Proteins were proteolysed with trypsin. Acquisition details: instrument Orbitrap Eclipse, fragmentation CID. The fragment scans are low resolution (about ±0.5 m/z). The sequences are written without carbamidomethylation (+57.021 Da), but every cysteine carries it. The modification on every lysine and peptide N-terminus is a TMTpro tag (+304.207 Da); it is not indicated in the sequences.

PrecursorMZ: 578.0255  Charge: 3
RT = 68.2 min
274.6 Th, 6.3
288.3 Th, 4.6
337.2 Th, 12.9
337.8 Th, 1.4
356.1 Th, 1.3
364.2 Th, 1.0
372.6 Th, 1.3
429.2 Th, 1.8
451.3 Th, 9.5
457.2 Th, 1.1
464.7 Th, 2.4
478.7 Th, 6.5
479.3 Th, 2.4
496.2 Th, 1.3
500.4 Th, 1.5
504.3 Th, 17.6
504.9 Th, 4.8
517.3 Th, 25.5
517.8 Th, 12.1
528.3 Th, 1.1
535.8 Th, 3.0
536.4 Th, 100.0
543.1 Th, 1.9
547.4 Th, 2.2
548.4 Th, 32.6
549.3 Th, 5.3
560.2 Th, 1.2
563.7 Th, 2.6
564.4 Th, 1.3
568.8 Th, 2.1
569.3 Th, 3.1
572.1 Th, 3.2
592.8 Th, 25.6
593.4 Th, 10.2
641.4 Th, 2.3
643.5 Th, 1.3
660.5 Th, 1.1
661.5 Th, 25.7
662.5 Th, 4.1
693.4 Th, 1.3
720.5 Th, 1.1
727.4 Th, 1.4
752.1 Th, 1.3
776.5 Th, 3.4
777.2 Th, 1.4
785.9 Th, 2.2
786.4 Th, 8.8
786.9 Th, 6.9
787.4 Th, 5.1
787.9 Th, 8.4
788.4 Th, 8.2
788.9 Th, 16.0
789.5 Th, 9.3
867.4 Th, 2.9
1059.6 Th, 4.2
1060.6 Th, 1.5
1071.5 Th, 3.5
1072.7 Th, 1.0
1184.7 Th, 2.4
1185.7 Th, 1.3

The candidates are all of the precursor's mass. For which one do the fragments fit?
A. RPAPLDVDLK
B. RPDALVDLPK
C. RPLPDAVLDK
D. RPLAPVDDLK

Candidate B: RPDALVDLPK. b and y ions matched: 4 for A, 15 for B, 2 for C and 4 for D.

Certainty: secure, 99%
Ion assignments: 451.3 [y1] | 548.4 [y2] | 274.6 [y2²⁺] | 661.5 [y3] | 776.5 [y4] | 1059.6 [y7] | 337.2 [b3²⁺] | 478.7 [b6²⁺] | 1071.5 [b7] | 536.4 [b7²⁺] | 1184.7 [b8] | 592.8 [b8²⁺] | 641.4 [b9²⁺] | 572.1 [precursor-H2O³⁺] | 549.3 [y2 13C] | 662.5 [y3 13C] | 1060.6 [y7 13C] | 1072.7 [b7 13C] | 1185.7 [b8 13C]